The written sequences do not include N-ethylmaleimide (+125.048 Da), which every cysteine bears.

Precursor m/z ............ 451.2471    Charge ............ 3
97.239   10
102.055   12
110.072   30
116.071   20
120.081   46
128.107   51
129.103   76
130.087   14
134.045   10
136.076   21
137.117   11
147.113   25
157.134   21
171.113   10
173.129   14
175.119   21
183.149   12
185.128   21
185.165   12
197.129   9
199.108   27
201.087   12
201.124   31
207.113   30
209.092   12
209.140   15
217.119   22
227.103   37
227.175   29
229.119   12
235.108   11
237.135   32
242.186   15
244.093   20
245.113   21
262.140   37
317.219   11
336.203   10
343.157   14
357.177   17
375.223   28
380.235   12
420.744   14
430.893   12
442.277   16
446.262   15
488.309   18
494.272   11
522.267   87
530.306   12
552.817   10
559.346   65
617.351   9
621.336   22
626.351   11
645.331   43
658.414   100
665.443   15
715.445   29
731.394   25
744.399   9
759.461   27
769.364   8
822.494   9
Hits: {"HVVN(+0.98)AVNEILKD": "95%"}
PTMs: deamidation on N4
Formula: C59H98N16O20
Calculated monoisotopic mass: 1350.7143 Da
Precursor mass error: +3.8 ppm
Matched intensity: 26%
Backbone bonds with an ion: 9 of 11
Species: Drosophila melanogaster
Observed mass: 1350.719 Da
Residues the ladder does not order: H1-V2, N4-A5
Annotated peaks: y1 (134.05) | y2 (262.14) | y3 (375.22) | y4 (488.31) | y5 (617.35) | y6 (731.39) | b2 (237.14) | b3 (336.20) | b5 (522.27) | b6 (621.34) | y2-NH3 (245.11) | a2 (209.14) | a5 (494.27) | int. NEI (357.18) | E immonium (102.06) | H immonium (110.07)

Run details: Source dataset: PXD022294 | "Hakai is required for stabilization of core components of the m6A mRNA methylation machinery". The sample material stems from Drosophila melanogaster. Recorded for this sample: strain: S2R+; material: cells; silac mix: Hakai knockdown (heavy) vs lacZ control knockdown (light), forward. Cleaved with trypsin. Acquired on Q Exactive Plus with HCD.